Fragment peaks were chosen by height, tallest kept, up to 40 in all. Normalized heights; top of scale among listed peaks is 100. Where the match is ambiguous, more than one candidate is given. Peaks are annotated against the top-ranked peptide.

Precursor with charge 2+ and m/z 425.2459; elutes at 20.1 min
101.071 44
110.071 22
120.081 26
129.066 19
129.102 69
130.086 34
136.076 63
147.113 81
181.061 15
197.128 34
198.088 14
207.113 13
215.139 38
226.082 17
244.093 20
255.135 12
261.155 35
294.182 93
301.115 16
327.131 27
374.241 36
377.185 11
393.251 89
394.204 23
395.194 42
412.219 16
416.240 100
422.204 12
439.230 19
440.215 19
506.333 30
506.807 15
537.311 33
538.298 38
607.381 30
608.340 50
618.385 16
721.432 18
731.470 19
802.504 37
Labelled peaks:
147.113 y1+
294.182 y2+
393.251 y3+
506.333 y4+
607.381 y5+
721.432 y6+
129.102 y1-H2O+
130.086 y1-NH3+
226.082 b2-NH3+
327.131 b3-NH3+
439.230 b4-H2O+
440.215 b4-NH3+
538.298 b5-H2O+
101.071 a1+
416.240 p-H2O++
197.128 internal-TI-H2O
215.139 internal-TI
120.081 immonium F
Shortlist: {"QNTIVFK": "secure, 99%"}
Mods: none
Precursor error: +1.9 ppm
Explained intensity: 60%
Bond coverage: 6 of 6
Protein's organism: Cellulophaga lytica
Neutral mass: 848.477 Da
Stretches of unproven order: none
Another precursor seems to contribute: AGDQVALEKLTK (3+, m/z 424.91): b2+ 129.066, b3+ 244.093, y5+ 618.385, y6+ 731.470, y7+ 802.504

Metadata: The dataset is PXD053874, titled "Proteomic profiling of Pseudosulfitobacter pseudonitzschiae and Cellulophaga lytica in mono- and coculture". Species listed for the study: Cellulophaga lytica and Pseudosulfitobacter pseudonitzschiae. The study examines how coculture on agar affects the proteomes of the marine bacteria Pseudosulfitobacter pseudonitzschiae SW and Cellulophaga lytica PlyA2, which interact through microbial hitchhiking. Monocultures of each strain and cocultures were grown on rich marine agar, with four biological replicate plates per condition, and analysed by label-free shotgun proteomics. Sample details: material: cells from agar colonies; medium: RMAR agar (1.2% agar). Protein cleavage by trypsin. MS/MS on Orbitrap Exploris 480, fragmentation by HCD.